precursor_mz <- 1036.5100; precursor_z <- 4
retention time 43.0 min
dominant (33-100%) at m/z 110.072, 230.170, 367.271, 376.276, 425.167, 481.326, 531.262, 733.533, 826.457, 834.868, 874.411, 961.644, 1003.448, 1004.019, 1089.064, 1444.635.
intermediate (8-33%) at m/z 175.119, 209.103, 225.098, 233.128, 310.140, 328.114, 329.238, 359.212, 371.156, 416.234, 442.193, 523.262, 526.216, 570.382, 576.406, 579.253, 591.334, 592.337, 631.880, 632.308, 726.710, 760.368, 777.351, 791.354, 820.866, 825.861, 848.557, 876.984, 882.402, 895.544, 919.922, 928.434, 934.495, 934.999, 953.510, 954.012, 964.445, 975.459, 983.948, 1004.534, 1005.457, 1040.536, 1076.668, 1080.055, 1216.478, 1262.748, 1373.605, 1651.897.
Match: [TMT6plex]-EGDTQNEPSGEAHSLGQPPDDTPYEWDLDK[TMT6plex]K[TMT6plex]
Confidence in the match: 99%
Molecular formula: C171[13C]12H275N42[15N]3O64
Precursor error: +3.6 ppm
Bond coverage: 23 of 30
Species: Mus musculus
Observed mass: 4142.011 Da
Residues whose order the peaks leave open: P8-E11, L15-G16, P19-D20, P23-E25
Marked peaks:
376.276: y1 +K[TMT6plex]
733.533: y2 +K[TMT6plex]
367.271: y2^2
848.557: y3 +D
961.644: y4 +L
481.326: y4^2
1076.668: y5 +D
1262.748: y6 +W
631.880: y6^2
1651.897: y9 +PYE
826.457: y9^2
876.984: y10^2 +T
934.495: y11^2 +D
1040.536: y13^2 +PD
1089.064: y14^2 +P
359.212: b1 +[TMT6plex]-E
416.234: b2 +G
531.262: b3 +D
632.308: b4 +T
760.368: b5 +Q
874.411: b6 +N
1003.448: b7 +E
1373.605: b11
1444.635: b12 +A
791.354: b13^2 +H
834.868: b14^2 +S
919.922: b16^2 +LG
983.948: b17^2 +Q
1080.055: y14-18^2
825.861: b14-18^2
882.402: b15-18^2
975.459: a7
209.103: AH internal
225.098: HS internal
310.140: PPD internal
328.114: PDD internal
371.156: EPSG internal
425.167: PPDD internal
442.193: PSGEA internal
526.216: PPDDT internal
579.253: PSGEAH internal
110.072: imm H
230.170: tag ion
934.999: y11^2 13C

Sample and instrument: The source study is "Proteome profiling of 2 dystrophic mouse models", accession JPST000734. The analysed material came from Mus musculus. Proteolytic enzyme: trypsin. Acquisition details: instrument Q Exactive, fragmentation HCD.